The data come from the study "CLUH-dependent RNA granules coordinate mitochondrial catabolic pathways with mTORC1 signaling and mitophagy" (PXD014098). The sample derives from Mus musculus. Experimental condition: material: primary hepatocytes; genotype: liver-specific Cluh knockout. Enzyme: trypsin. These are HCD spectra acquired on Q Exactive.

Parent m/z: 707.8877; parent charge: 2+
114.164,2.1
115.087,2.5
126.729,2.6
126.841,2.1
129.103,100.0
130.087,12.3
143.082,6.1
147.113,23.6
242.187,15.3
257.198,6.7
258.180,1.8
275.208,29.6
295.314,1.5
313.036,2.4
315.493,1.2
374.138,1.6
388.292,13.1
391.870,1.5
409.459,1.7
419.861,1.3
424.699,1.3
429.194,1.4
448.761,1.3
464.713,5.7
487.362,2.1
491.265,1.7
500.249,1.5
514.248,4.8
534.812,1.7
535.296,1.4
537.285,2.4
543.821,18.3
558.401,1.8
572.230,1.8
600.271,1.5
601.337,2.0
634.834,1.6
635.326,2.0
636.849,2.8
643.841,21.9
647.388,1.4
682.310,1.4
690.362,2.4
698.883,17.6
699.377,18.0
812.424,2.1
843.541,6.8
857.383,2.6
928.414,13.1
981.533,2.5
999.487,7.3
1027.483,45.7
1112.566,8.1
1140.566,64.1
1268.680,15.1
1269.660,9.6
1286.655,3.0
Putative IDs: {"AAADQDREAVLKK": "high"}
Mods: none; Chemical formula: C59H103N19O21; Calculated monoisotopic mass: 1413.7576 Da; Bond coverage: 9 of 12; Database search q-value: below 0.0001; Protein: Atypical kinase COQ8A, mitochondrial (Coq8a, Q60936); Location: 525-537; Species: Mus musculus; Neutral mass: 1413.761 Da
Explained peaks: {"y1-H2O": 129.103, "b11": 1140.566, "b10": 1027.483, "y2": 275.208, "y1": 147.113, "y9++": 543.821, "parent-NH3++": 699.377, "parent-H2O++": 698.883, "internal LK": 242.187, "b12": 1268.680, "y3": 388.292, "b9": 928.414, "y1-NH3": 130.087, "a11": 1112.566, "a10": 999.487, "y7": 843.541, "y2-H2O": 257.198, "b2": 143.082, "b9++": 464.713, "b10++": 514.248, "y11++": 636.849, "b8": 857.383, "a2": 115.087, "y4": 487.362, "y10++": 601.337, "y5": 558.401, "b6": 572.230, "y2-NH3": 258.180, "y9-H2O++": 534.812, "b12++": 634.834, "y9-NH3++": 535.296, "b8++": 429.194}